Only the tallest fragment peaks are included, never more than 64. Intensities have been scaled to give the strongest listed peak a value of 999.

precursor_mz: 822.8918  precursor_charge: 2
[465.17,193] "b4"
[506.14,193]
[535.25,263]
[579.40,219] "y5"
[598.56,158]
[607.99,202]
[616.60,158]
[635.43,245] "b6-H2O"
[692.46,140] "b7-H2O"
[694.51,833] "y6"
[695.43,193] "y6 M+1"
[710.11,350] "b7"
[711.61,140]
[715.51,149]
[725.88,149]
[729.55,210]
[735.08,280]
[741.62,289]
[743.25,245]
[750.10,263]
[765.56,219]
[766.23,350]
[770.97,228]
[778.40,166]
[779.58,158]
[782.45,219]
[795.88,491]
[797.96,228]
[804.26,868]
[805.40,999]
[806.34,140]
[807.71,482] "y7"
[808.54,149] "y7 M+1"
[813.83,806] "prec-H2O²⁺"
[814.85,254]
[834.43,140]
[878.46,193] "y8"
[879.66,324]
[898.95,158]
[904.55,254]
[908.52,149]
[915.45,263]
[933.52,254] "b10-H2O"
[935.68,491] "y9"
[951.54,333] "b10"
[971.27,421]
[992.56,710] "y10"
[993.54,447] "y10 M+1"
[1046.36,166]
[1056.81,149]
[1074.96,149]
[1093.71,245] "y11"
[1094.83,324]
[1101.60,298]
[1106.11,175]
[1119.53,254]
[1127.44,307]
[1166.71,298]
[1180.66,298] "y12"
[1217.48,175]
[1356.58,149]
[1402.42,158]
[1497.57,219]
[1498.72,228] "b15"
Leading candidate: FSDDSTGGAIDFTAIK
Chance of being right: 99%
Formula: C72H109N17O27 | Backbone bonds with an ion: 9 of 15 | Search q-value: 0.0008 | Measured neutral mass: 1643.769 Da | Stretches of unproven order: F1-D4, F12-I15

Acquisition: The study covers Bathymodiolus thermophilus and Bathymodiolus azoricus. Experimental condition: material: gill tissue. Protein cleavage by trypsin. Fragments were measured at unit resolution, so match them within 0.5 m/z.